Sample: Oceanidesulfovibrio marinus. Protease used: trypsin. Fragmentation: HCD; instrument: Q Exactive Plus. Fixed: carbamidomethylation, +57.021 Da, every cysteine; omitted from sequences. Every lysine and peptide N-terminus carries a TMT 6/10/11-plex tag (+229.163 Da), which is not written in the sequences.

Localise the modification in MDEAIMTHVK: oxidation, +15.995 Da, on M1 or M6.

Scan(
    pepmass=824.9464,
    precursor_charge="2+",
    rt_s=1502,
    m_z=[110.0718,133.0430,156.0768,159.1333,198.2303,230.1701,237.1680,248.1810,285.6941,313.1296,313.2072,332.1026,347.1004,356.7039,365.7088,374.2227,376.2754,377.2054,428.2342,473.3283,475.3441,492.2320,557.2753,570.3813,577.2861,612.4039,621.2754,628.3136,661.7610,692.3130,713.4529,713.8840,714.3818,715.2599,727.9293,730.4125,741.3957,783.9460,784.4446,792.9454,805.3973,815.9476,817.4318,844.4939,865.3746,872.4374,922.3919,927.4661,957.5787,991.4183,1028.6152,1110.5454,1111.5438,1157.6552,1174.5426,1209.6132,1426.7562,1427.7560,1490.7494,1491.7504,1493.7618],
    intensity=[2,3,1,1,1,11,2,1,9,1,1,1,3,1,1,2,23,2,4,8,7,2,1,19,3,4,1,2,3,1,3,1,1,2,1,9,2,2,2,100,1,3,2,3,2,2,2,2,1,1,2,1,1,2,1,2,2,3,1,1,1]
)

The modification is assigned to M1: M[Oxidation]DEAIMTHVK. With the modification on M1 there is a fit to b2 at 492.2320, y5 at 844.4939 and y8 at 1157.6552; with it on M6 there is not.

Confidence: almost certain, 99%
Marked peaks:
m/z 110.0718: Imm-H
m/z 230.1701: cleaved tag
m/z 376.2754: y1
m/z 377.2054: b1
m/z 428.2342: b2-CH4SO
m/z 475.3441: y2
m/z 492.2320: b2
m/z 557.2753: b3-CH4SO
m/z 612.4039: y3
m/z 621.2754: b3
m/z 628.3136: b4-CH4SO
m/z 692.3130: b4
m/z 713.4529: y4
m/z 741.3957: b5-CH4SO
m/z 792.9454: parent-CH4SO(2+)
m/z 805.3973: b5
m/z 844.4939: y5
m/z 872.4374: b6-CH4SO
m/z 957.5787: y6
m/z 1028.6152: y7
m/z 1110.5454: b8-CH4SO
m/z 1111.5438: b8-CH4SO iso1
m/z 1157.6552: y8
m/z 1174.5426: b8
m/z 1209.6132: b9-CH4SO